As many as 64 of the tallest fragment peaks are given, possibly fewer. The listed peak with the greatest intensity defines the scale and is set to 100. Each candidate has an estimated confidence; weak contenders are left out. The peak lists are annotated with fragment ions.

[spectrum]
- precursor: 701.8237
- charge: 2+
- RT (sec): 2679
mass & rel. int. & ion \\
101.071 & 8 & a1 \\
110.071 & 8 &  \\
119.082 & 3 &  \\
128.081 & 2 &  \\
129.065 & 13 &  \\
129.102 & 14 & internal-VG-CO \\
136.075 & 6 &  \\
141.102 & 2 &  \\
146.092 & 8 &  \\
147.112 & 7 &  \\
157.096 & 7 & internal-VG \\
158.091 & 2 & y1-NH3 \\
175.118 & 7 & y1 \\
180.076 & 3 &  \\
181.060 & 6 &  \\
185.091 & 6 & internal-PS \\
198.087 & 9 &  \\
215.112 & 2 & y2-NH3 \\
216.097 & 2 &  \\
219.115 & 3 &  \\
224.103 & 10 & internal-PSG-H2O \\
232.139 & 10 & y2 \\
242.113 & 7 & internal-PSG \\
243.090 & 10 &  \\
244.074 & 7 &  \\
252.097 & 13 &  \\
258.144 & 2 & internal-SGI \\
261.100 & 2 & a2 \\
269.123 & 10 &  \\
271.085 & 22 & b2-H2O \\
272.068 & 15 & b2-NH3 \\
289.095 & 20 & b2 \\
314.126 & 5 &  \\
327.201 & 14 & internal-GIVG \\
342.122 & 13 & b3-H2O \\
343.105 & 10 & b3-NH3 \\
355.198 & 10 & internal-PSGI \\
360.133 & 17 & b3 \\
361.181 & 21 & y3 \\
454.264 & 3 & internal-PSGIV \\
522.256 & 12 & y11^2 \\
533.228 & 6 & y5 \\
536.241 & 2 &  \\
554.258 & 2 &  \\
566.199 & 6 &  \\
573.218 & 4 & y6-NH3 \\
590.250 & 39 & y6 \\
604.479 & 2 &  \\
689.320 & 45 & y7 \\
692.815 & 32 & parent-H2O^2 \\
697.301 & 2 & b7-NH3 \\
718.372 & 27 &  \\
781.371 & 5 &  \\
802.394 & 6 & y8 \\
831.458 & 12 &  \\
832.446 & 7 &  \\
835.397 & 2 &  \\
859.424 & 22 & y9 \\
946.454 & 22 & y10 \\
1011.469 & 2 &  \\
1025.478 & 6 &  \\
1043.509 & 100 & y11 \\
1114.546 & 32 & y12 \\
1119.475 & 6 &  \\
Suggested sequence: QC[Carbamidomethyl]APSGIVGGDEGR
Match probability: 0.99
PTMs: carbamidomethylation on C2; Intensity explained: 73%; Bond coverage: 11 of 13; Protein: UPAR/Ly6 domain-containing protein qvr (MEDL_29664, A0A8S3S9U9); Taxon: Mytilus edulis; Neutral mass: 1401.633 Da; Residues whose order the peaks leave open: Q1-C2, G10-D11

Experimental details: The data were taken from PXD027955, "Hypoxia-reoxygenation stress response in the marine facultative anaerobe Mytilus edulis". The material is from Mytilus edulis. Sample conditions: material: digestive gland mitochondria; extract: phosphoprotein enrichment; treatment: normoxic control. Protease: trypsin. The peptides were measured on Q Exactive.